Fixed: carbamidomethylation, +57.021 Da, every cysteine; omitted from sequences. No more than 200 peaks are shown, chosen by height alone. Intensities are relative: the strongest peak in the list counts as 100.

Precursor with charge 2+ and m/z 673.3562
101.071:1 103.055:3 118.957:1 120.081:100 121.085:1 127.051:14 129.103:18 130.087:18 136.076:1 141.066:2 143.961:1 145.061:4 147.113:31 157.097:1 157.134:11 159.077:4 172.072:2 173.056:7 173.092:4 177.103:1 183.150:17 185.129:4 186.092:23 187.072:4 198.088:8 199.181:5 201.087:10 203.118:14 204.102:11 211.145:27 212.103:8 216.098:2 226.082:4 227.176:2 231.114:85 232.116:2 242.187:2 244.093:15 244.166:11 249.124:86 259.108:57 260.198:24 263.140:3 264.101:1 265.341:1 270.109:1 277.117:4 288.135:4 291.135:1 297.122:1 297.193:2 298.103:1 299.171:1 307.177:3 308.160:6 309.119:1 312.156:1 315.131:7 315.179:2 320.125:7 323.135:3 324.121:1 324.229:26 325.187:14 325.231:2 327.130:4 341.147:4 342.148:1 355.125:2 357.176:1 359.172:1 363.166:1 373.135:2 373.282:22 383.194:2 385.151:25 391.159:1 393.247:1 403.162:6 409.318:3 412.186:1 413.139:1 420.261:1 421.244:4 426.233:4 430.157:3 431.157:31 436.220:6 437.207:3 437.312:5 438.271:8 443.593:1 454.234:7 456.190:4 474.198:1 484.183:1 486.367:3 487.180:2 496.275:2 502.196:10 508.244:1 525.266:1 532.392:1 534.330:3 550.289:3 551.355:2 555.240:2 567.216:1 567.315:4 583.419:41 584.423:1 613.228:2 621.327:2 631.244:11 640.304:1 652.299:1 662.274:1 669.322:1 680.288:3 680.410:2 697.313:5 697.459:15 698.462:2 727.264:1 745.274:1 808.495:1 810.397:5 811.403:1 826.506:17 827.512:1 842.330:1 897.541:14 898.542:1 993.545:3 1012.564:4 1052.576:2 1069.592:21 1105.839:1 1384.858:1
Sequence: EFGDAENPLLLK (prob. 0.99)
Modifications: none
Elemental formula: C61H96N14O20
Monoisotopic mass: 1344.6925 Da
Error: +3.9 ppm
Bond coverage: 10 of 11
Source protein: Pyruvate, phosphate dikinase (HMPREF9195_01616, A0AA87NSD1)
Measured neutral mass: 1344.698 Da
Peak assignments: 120.081 (imm. F) | 121.085 (imm. F iso1) | 129.103 (y1-18) | 130.087 (y1-17) | 145.061 (int(GD-28)) | 147.113 (y1) | 159.077 (int(DA-28)) | 173.056 (int(GD)) | 173.092 (int(AE-28)) | 183.150 (int(PL-28)) | 187.072 (int(DA)) | 199.181 (int(LL-28)) | 201.087 (int(AE)) | 211.145 (int(PL)) | 212.103 (int(NP)) | 216.098 (int(EN-28)) | 226.082 (int(EN-18)) | 227.176 (int(LL)) | 242.187 (y2-18) | 244.093 (int(EN)) | 249.124 (a2) | 259.108 (b2-18) | 260.198 (y2) | 277.117 (b2) | 297.122 (int(AEN-18)) | 315.131 (int(AEN)) | 320.125 (int(FGD)) | 323.135 (int(ENP-18)) | 324.229 (int(PLL)) | 325.187 (int(NPL)) | 325.231 (int(PLL) iso1) | 341.147 (int(ENP)) | 342.148 (int(ENP) iso1) | 373.135 (int(GDAE)) | 373.282 (y3) | 391.159 (int(FGDA)) | 412.186 (int(AENP)) | 430.157 (int(DAEN)) | 431.157 (b4-18) | 437.312 (int(PLLL)) | 438.271 (int(NPLL)) | 454.234 (int(ENPL)) | 486.367 (y4) | 502.196 (b5-18) | 583.419 (y5) | 584.423 (y5 iso1) | 697.459 (y6) | 698.462 (y6 iso1) | 745.274 (b7-18) | 808.495 (y7-18) | 826.506 (y7) | 827.512 (y7 iso1) | 842.330 (b8-18) | 897.541 (y8) | 898.542 (y8 iso1) | 1012.564 (y9) | 1069.592 (y10)

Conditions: Conditions of this sample: material: cell pellet. The proteins underwent trypsin digestion. Run on Q Exactive.